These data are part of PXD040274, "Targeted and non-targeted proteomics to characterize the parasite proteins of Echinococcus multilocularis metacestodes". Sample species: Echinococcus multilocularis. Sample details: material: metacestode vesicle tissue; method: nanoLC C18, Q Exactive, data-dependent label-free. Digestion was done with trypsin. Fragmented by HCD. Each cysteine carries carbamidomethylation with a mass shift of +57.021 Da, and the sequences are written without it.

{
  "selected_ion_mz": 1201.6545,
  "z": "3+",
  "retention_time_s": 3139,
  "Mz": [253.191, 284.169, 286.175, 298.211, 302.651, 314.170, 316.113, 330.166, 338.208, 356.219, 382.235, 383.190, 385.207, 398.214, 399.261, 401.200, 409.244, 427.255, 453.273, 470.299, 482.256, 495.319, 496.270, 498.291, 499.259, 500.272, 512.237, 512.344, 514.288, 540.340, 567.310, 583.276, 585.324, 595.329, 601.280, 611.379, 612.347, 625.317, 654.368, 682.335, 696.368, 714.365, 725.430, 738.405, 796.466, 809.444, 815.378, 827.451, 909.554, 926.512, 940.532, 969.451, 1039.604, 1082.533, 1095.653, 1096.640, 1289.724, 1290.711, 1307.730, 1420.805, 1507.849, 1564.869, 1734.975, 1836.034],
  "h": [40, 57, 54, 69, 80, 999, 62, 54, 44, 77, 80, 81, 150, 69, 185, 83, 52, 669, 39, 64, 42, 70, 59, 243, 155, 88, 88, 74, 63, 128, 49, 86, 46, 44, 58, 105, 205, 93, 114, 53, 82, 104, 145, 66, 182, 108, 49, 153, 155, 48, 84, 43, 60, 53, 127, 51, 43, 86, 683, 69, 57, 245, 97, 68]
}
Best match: IAELIASELVADEATLQTGIGSIPDSVLALLTNHK
ID confidence: 0.99
PTMs: none
Chemical formula: C159H268N40O54
Error: -1.1 ppm
Intensity explained: 73%
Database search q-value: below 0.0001
Explained peaks: b_3 (314.170), y_12 (1307.730), b_4 (427.255), y_15 (1564.869), y_5 (612.347), a_4 (399.261), y_7 (796.466), y_8 (909.554), y_4 (499.259), b_8 (827.451), y_6 (725.430), b_5 (540.340), y_10 (1095.653), y_12(2+) (654.368), b_8-18 (809.444), b_6 (611.379), y_17 (1734.975), y_12-17 (1290.711), b_9 (940.532), int. IASE (401.200), int. ELI (356.219), a_5 (512.344), int. LIA (298.211), y_13 (1420.805), y_3 (398.214), y_18 (1836.034), int. ADE (316.113), b_10 (1039.604), y_14 (1507.849), y_2 (284.169), a_3 (286.175), int. SEL (330.166), b_4-18 (409.244), int. ELI-18 (338.208), y_12-18 (1289.724)